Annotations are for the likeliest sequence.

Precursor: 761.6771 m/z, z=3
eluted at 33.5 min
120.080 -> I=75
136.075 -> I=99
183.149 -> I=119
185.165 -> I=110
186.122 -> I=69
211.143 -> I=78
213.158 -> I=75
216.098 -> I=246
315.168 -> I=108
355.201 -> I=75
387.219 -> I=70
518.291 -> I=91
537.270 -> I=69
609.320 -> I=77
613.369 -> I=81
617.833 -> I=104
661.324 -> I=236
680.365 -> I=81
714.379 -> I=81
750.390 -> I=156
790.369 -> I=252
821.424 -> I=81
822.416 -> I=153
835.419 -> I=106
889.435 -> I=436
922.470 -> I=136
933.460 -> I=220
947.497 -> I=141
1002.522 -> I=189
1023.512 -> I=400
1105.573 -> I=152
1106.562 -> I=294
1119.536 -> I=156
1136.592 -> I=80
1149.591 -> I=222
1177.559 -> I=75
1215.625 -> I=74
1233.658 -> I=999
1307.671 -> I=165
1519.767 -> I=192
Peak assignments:
- y_8, 933.460
- y_9 +W, 1119.536
- y_5-NH3 2+, 315.168
- imm. F, 120.080
- imm. Y, 136.075
Call: TTYSFEGNYTWGETIQETR, 60%

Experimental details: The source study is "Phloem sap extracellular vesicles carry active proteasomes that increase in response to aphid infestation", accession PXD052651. This one is from Cucumis melo var. momordica. Sample conditions: material: phloem sap extracellular vesicles. Protein cleavage by trypsin. Tandem mass spectra were obtained on TripleTOF 5600.